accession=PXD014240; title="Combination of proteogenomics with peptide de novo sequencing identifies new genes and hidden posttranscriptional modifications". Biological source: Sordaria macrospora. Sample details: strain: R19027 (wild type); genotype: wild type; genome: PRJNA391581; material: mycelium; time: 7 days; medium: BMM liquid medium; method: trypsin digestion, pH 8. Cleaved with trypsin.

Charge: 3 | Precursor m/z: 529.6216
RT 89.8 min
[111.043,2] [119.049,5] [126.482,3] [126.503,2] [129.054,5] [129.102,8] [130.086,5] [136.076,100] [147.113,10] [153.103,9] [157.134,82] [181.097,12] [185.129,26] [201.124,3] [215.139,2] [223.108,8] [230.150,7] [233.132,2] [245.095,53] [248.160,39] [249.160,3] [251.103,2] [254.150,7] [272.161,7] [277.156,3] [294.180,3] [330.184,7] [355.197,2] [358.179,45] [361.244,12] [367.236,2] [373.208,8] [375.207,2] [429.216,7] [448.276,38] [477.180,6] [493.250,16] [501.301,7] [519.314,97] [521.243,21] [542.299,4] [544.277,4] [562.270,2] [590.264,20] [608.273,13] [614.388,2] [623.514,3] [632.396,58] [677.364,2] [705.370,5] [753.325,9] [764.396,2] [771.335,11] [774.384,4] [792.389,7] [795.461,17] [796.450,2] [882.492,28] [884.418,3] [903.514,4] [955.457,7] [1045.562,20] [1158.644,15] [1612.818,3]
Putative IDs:
- ALPM(+15.99)LYSYLASLTK: confident, 99%
Modified residues: oxidation on M4 | Chemical formula: C74H119N15O21S | Mass error: +0.3 ppm | Explained intensity: 86% | Protein: V-type proton ATPase subunit H (SMACR_04272, A0A8S9A232) | Location: 159-172 | Precursor neutral mass: 1585.843 Da
Peak assignments: 129.102 (y1-18), 130.086 (y1-17), 136.076 (imm(Y)), 147.113 (y1), 157.134 (a2), 185.129 (b2), 201.124 (internal SL), 215.139 (internal LT), 223.108 (internal YS-28), 230.150 (y2-18), 245.095 (internal PM(+15.99)), 248.160 (y2), 249.160 (internal LY-28), 251.103 (internal YS), 254.150 (internal LAS-18), 272.161 (internal LAS), 277.156 (internal LY), 358.179 (internal LPM(+15.99)), 361.244 (y3), 373.208 (internal ASLT), 429.216 (b4), 448.276 (y4), 501.301 (y5-18), 519.314 (y5), 521.243 (internal PM(+15.99)LY), 542.299 (b5), 608.273 (internal PM(+15.99)LYS), 614.388 (y6-18), 632.396 (y6), 677.364 (a6), 705.370 (b6), 764.396 (a7), 771.335 (internal PM(+15.99)LYSY), 774.384 (b7-18), 792.389 (b7), 795.461 (y7), 882.492 (y8), 955.457 (b8), 1045.562 (y9), 1158.644 (y10)